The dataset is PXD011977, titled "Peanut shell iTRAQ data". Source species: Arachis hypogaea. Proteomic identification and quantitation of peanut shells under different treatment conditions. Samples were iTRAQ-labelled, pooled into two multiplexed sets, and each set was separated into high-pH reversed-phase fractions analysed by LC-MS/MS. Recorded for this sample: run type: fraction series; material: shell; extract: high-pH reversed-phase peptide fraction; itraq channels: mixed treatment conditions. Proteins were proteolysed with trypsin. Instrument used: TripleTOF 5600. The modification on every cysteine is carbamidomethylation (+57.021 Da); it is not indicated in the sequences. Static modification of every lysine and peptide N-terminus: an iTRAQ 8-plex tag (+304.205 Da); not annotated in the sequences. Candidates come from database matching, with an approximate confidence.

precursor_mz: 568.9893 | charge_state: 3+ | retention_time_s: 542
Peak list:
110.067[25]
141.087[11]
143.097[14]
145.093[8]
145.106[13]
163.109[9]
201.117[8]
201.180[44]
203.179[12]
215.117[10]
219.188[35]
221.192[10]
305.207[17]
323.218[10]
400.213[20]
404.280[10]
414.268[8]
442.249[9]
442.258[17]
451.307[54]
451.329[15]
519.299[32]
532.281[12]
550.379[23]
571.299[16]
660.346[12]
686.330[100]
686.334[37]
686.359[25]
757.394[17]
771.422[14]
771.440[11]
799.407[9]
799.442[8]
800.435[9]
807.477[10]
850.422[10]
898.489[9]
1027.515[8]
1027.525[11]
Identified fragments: y1 +K = 451.307 | y2 +V = 550.379 | y4 +EQ = 807.477 | b2 +HE = 571.299 | b3 +D = 686.334 | b4 +I = 799.407 | b4++ = 400.213 | b5 +V = 898.489 | b6 +E = 1027.525 | a1 = 414.268 | a4 = 771.422 | imm(H) = 110.067 | tag ion = 305.207
Match: HEDIVEQVK [probable, 90%]
Modifications: only the fixed ones; Theoretical neutral mass: 1703.9668 Da; Share of listed intensity explained: 34%; Bond coverage: 7 of 8; Measured neutral mass: 1703.946 Da